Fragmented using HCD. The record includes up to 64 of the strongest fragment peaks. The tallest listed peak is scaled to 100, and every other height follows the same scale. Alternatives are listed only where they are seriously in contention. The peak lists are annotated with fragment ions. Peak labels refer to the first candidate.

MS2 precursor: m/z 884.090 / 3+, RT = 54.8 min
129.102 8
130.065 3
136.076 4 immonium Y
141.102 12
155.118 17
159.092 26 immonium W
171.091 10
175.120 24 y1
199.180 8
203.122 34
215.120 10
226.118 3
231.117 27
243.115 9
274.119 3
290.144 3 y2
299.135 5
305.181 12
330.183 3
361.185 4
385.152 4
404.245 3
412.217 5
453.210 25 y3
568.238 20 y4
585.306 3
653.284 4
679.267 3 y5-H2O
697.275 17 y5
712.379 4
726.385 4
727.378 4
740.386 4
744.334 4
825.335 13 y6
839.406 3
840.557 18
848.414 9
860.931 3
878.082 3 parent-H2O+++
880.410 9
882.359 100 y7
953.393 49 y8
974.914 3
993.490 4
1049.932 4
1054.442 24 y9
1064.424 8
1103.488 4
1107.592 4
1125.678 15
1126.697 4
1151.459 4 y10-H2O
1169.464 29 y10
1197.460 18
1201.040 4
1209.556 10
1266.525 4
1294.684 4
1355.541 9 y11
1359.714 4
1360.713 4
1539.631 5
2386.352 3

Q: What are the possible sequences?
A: IEVDGKQVELALWDTAGQEDYDR
Match confidence: 0.99